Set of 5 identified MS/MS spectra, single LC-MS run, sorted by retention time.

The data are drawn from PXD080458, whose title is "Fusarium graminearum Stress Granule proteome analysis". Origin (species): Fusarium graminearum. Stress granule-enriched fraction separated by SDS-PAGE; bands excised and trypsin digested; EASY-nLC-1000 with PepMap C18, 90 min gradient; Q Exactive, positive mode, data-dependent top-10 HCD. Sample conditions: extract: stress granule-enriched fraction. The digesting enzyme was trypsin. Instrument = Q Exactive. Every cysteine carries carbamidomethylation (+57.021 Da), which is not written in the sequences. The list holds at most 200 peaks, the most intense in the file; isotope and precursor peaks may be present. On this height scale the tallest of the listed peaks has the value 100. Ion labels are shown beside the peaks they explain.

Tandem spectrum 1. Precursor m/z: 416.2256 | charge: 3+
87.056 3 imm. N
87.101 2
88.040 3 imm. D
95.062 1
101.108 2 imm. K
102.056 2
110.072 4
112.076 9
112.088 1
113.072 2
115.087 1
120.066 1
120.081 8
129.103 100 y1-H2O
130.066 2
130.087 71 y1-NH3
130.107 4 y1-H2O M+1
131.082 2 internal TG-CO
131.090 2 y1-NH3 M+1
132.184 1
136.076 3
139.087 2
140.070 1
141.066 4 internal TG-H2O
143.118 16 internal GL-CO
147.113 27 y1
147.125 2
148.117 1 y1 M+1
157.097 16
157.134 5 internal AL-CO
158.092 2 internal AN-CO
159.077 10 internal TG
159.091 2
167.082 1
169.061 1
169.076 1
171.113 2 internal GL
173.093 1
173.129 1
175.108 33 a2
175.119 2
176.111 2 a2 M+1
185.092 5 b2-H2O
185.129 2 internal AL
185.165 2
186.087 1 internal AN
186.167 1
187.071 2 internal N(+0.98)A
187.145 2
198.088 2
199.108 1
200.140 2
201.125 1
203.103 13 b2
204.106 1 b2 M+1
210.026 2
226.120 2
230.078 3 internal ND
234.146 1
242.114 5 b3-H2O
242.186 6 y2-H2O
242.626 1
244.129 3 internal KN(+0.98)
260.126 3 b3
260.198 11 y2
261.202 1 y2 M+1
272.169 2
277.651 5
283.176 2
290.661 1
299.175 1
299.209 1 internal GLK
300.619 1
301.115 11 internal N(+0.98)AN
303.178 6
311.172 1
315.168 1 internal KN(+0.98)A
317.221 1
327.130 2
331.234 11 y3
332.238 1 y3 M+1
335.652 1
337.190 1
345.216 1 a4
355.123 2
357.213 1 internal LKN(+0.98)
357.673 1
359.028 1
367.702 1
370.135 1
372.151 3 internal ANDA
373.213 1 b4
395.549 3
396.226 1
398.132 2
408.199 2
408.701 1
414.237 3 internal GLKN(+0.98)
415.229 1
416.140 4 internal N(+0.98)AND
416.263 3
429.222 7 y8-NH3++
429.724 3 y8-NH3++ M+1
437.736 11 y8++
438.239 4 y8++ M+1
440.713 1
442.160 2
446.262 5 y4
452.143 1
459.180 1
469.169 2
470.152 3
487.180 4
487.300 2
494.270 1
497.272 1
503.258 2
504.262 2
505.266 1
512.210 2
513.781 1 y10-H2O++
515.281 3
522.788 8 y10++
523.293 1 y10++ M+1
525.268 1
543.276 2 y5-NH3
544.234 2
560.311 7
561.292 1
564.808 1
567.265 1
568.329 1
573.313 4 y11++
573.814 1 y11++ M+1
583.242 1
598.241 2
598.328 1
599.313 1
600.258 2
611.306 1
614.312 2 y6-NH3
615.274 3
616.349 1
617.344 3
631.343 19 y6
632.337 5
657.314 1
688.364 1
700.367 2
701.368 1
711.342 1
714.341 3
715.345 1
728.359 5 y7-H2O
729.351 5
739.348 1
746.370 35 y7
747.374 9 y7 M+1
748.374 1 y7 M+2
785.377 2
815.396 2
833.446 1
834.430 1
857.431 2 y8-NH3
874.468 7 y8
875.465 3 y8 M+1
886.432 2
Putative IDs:
1. TTGLKN(+0.98)ANDALK (0.98)
Monoisotopic mass: 1245.6565 Da | Species: Gibberella zeae

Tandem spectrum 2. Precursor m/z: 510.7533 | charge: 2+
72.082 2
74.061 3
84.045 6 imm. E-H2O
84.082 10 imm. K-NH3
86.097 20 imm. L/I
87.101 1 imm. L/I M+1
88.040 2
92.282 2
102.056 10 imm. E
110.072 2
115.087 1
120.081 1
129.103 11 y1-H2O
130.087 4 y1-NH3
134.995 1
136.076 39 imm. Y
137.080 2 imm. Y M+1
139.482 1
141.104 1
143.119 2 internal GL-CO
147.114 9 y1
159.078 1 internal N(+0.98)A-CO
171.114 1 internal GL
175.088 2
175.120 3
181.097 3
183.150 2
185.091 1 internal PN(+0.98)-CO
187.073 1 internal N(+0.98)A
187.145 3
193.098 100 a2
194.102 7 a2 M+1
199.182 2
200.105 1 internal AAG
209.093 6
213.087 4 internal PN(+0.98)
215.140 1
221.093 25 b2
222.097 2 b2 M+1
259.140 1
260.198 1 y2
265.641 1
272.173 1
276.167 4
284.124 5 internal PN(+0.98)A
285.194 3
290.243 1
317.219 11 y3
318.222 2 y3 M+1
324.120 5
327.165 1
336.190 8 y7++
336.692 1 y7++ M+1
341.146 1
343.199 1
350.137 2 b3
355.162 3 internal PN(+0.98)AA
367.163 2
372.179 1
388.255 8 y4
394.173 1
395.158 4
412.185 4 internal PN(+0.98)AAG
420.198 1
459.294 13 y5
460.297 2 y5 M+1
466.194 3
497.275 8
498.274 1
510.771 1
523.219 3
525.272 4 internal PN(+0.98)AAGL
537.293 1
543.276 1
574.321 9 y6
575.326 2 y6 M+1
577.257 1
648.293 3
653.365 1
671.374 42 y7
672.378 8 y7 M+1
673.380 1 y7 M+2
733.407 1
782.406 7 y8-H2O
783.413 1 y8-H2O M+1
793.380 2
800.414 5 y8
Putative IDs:
1. GYEPN(+0.98)AAGLK (0.99)
Monoisotopic mass: 1019.4924 Da | Species: Gibberella zeae

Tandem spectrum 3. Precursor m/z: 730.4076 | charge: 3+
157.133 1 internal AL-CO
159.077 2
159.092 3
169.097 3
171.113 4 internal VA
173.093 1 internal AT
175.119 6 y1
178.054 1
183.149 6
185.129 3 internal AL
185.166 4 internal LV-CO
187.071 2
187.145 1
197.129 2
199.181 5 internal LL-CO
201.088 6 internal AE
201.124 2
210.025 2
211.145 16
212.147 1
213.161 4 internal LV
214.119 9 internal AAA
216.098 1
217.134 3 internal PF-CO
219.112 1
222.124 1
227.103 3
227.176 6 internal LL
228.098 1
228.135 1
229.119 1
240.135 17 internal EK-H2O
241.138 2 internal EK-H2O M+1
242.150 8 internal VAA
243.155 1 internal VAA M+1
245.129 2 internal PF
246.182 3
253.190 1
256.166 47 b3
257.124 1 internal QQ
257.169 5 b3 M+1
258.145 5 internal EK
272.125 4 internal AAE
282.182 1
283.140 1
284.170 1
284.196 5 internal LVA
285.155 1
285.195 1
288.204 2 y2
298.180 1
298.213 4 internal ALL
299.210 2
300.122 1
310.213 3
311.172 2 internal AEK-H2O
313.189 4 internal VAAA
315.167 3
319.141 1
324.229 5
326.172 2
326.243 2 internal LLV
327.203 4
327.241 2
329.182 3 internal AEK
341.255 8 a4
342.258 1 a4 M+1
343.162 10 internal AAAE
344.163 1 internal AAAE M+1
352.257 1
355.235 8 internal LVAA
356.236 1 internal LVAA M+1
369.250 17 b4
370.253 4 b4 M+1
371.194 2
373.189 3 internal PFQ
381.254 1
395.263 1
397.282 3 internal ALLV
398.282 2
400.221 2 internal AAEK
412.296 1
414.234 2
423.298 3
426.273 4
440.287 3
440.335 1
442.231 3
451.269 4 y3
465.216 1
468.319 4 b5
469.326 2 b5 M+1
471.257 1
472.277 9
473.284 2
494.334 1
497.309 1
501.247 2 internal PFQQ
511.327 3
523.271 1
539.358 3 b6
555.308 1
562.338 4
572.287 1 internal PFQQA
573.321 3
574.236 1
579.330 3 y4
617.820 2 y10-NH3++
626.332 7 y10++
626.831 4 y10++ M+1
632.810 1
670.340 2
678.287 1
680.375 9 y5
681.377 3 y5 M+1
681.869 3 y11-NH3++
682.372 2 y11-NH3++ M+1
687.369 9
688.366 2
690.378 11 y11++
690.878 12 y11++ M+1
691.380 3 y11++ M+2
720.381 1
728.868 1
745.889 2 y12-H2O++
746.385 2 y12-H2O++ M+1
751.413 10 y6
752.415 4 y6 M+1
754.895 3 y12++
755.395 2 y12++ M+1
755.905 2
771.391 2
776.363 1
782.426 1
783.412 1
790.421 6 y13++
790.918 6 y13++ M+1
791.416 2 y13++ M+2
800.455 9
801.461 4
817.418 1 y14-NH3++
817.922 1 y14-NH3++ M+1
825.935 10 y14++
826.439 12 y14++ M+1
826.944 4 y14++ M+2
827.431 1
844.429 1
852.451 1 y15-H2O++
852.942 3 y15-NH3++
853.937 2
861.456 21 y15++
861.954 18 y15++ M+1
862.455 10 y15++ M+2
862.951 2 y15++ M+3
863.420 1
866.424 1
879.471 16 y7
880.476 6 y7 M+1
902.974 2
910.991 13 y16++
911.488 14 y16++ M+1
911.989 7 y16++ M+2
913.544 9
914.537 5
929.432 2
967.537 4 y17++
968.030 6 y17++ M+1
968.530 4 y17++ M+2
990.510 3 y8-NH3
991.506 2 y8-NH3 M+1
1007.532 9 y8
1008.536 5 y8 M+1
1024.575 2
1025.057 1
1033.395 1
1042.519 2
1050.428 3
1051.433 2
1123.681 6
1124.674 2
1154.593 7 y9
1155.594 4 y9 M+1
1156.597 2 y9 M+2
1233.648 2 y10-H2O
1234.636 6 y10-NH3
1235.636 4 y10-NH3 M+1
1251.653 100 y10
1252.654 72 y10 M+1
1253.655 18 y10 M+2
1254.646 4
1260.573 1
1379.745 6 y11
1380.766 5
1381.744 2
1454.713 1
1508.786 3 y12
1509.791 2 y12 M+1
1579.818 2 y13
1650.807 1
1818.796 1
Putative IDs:
1. AALLVAAAEKPFQQATQYIR (0.99)
Monoisotopic mass: 2188.2004 Da | Species: Gibberella zeae

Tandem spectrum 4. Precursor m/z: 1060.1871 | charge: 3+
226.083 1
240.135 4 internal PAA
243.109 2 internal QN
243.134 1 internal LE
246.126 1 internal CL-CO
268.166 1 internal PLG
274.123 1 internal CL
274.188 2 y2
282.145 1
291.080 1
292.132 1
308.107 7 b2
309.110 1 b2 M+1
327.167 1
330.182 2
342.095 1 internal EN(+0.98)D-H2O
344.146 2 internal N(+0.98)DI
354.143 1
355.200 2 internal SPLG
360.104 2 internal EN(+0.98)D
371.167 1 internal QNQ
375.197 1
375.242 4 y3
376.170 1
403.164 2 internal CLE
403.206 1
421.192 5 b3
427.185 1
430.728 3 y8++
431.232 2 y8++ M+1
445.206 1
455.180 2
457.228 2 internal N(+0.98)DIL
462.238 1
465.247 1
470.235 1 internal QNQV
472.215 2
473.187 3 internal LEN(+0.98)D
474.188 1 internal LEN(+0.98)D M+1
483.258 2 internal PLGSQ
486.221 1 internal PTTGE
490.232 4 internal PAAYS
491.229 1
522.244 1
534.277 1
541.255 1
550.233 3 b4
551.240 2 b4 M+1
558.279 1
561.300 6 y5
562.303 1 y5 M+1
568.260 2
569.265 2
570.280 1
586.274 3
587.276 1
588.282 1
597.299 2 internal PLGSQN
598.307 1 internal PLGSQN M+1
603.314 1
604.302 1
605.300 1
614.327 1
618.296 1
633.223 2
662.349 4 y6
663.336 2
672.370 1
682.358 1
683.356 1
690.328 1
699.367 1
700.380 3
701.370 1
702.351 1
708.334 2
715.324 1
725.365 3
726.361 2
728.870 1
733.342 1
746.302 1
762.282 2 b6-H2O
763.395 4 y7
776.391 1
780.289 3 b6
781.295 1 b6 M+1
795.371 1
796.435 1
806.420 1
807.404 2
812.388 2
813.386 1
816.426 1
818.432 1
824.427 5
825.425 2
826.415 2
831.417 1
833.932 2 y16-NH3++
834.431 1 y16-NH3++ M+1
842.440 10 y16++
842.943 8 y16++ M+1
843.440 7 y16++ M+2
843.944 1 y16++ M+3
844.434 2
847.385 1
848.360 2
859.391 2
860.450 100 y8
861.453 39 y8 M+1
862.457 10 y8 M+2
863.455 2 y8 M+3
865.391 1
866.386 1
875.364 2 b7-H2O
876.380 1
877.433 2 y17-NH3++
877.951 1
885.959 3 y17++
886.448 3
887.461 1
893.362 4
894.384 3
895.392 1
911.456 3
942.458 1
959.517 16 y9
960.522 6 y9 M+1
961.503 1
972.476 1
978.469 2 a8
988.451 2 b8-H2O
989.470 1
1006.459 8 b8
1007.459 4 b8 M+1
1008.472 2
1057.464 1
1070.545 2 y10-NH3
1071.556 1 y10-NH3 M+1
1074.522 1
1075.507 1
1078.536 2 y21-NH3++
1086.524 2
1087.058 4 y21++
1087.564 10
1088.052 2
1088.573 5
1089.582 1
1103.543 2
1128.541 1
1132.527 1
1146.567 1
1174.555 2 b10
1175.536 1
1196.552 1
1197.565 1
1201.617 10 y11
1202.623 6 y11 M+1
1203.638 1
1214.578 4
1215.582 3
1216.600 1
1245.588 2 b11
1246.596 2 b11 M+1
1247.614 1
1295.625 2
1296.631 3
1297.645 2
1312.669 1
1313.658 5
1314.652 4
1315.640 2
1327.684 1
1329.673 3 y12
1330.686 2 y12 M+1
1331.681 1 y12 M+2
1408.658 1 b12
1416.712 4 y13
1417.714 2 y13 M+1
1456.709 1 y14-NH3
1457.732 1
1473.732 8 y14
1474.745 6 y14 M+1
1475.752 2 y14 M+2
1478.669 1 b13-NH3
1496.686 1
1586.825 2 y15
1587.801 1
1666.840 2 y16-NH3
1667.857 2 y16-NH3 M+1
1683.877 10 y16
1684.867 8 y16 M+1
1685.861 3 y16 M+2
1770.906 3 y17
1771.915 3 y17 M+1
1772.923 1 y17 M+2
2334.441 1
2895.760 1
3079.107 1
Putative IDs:
1. FCLEN(+0.98)DILPAAYSPLGSQNQVPTTGETVR (0.98)
Monoisotopic mass: 3177.5288 Da

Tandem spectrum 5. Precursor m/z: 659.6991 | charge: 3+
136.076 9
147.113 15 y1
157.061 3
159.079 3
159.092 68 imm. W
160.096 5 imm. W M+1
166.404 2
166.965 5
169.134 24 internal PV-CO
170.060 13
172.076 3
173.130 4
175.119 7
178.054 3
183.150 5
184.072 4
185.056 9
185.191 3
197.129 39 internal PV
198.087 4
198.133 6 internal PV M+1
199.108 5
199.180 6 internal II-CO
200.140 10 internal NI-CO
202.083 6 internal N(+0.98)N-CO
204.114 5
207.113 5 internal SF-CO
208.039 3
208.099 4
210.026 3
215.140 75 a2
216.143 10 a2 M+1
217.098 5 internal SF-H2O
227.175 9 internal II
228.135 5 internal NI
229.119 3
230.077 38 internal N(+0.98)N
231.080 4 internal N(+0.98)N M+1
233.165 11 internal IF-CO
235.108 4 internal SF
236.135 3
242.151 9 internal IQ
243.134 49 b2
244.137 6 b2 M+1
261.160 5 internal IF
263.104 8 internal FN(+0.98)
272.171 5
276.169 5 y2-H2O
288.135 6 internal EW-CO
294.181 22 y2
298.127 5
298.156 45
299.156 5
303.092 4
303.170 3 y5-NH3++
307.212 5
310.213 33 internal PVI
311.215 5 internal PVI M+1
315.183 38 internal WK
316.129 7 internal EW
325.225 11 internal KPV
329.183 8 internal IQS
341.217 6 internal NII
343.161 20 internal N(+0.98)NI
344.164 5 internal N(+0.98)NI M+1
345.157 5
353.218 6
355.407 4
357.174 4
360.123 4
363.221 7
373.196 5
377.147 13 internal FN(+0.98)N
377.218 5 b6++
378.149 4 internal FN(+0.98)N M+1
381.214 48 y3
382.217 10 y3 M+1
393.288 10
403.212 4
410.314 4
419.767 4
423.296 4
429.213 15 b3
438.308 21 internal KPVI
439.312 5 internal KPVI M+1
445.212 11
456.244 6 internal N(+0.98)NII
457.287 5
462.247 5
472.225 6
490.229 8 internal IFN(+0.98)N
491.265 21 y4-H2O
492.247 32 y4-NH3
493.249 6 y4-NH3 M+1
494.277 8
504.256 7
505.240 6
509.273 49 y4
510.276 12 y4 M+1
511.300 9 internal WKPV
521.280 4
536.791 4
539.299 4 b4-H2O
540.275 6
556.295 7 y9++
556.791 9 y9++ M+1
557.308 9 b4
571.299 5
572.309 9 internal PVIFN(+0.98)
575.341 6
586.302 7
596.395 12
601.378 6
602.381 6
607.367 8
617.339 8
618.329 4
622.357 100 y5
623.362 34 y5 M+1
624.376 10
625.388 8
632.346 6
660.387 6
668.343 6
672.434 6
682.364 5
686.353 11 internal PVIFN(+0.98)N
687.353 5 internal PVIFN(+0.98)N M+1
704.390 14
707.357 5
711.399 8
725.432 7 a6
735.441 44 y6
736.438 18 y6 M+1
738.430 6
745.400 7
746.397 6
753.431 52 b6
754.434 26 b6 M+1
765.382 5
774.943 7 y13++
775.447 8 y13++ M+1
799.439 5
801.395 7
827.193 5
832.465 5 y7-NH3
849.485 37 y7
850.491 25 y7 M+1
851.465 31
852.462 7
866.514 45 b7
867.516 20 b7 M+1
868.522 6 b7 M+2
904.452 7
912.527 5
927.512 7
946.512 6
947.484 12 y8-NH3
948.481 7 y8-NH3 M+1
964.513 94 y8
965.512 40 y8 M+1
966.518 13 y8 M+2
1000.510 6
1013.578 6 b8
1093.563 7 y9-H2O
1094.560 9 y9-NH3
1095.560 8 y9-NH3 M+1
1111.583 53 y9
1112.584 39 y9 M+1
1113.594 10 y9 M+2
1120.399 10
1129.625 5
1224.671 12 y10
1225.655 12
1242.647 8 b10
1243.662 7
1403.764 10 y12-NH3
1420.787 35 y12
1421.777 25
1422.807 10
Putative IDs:
1. LEWKPVIFN(+0.98)NIIQSFK (0.85)
2. LEWKPVIFNN(+0.98)IIQSFK (0.10)
Monoisotopic mass: 1976.0771 Da | Species: Gibberella zeae